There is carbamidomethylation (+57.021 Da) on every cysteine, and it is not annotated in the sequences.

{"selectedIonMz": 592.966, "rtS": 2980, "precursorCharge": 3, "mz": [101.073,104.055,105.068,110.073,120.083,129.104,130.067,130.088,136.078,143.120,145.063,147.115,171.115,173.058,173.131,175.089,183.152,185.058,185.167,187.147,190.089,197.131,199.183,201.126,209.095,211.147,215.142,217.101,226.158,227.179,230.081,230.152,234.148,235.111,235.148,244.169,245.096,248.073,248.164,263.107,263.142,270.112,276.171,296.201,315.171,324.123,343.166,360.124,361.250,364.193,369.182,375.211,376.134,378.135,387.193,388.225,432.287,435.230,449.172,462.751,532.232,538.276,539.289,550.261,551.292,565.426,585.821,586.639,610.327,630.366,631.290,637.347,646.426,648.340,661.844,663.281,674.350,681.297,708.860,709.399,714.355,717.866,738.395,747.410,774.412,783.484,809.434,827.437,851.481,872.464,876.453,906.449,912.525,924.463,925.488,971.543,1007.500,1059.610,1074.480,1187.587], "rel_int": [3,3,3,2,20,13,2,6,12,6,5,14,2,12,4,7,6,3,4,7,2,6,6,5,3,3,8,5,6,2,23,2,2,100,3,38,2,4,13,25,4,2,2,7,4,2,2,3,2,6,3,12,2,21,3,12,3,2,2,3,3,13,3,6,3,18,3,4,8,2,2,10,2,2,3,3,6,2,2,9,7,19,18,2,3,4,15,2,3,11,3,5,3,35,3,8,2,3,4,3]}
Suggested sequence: DGGLSCQFEHTLAITK
How sure: about even
Other contenders: DGGISCQFEHTLAITK [about even]
Observed mass: 1775.876 Da
Peak identities (best match): 101.073 immonium Q; 110.073 immonium H; 120.083 immonium F; 129.104 y1-H2O; 130.088 y1-NH3; 145.063 a2; 147.115 y1; 173.058 b2; 230.081 b3; 230.152 y2-H2O; 248.164 y2; 315.171 a4; 343.166 b4; 361.250 y3; 432.287 y4; 585.821 y10-NH3 2+; 646.426 y6; 674.350 y11 2+; 708.860 y12-H2O 2+; 717.866 y12 2+; 774.412 y13 2+; 783.484 y7; 912.525 y8
Likely co-fragmented peptide: DFDATVYMPK, charge 2, m/z 593.78; its peaks: 244.169 y2; 263.107 b2; 375.211 y3; 378.135 b3; 449.172 b4; 538.276 y4; 637.347 y5; 738.395 y6; 809.434 y7; 924.463 y8

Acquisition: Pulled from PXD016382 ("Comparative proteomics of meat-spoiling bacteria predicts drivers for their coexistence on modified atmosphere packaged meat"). Proteolytic enzyme: trypsin. The spectra come from Q Exactive HF-X, and fragmentation was by HCD.